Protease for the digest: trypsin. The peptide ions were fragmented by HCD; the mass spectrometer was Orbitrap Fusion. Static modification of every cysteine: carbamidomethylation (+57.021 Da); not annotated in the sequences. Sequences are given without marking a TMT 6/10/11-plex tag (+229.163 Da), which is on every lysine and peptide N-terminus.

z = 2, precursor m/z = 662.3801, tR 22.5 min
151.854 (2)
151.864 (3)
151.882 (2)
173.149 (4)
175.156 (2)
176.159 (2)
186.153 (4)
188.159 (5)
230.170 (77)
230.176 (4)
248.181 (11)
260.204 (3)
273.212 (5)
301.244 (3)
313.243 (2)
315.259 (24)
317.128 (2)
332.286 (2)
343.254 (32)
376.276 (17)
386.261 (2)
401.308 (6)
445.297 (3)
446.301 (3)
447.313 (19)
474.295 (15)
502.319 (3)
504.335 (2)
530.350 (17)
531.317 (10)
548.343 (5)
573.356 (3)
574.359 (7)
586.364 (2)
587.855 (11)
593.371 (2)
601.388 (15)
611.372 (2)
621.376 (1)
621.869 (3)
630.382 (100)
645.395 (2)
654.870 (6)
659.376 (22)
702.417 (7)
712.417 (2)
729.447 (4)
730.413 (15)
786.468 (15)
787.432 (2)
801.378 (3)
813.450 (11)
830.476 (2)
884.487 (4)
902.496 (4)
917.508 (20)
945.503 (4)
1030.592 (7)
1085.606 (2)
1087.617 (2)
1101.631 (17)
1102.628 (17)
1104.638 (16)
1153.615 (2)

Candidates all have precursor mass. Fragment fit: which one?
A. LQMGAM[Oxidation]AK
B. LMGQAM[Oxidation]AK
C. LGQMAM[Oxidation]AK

LMGQAM[Oxidation]AK, candidate B. Counting the matched b and y ions gives 5 for A, 7 for B and 5 for C.

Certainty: 0.99
Peak assignments: 376.276 (y1), 447.313 (y2), 343.254 (b1), 474.295 (b2), 531.317 (b3), 659.376 (b4), 730.413 (b5), 530.350 (y3-CH4SO), 601.388 (y4-CH4SO), 729.447 (y5-CH4SO), 786.468 (y6-CH4SO), 917.508 (y7-CH4SO), 813.450 (b6-CH4SO), 884.487 (b7-CH4SO), 315.259 (a1), 446.301 (a2), 702.417 (a5), 630.382 (prec-CH4SO^2), 317.128 (int. MGQ), 230.170 (tag ion)